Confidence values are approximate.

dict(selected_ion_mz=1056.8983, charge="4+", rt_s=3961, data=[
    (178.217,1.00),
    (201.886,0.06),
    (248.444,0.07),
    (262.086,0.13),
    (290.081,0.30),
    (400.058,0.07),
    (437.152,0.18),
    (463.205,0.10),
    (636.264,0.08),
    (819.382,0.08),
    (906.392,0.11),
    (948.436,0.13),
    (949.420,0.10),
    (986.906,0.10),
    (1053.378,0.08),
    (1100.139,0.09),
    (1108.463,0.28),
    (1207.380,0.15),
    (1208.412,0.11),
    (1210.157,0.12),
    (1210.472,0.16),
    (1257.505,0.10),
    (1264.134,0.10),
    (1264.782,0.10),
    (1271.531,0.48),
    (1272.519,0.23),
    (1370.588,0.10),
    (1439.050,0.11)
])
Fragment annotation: 262.086 is a2; 290.081 is b2; 437.152 is b3; 463.205 is y4; 636.264 is y9²⁺; 819.382 is y6; 906.392 is y14²⁺; 948.436 is y7; 1108.463 is y8; 1207.380 is b20²⁺; 1210.157 is y30³⁺; 1271.531 is y9; 1370.588 is y10
Rank 1: C(cam)EFC(cam)GC(cam)DFSGEAYESHEGMC(cam)PQESVYC(cam)ENK(gg)C(cam)GAR (very likely)
Modified residues: carbamidomethylation on C1, carbamidomethylation on C4, carbamidomethylation on C6, carbamidomethylation on C20, carbamidomethylation on C27, a diglycine remnant of ubiquitin on K30 and carbamidomethylation on C31 | Chemical formula: C169H246N50O64S7 | Monoisotopic mass: 4223.5577 Da | Precursor mass error: +1.5 ppm | Protein's organism: Homo sapiens | Neutral mass: 4223.564 Da | Order taken from the database: C1-E2, G5-C20, P21-S24, N29-K30, C31-R34

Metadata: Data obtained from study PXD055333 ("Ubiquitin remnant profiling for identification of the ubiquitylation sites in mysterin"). Sample from Homo sapiens. Proteolysis was carried out with trypsin. Mass spectrometer: Orbitrap Fusion Lumos. Fragmentation method: HCD.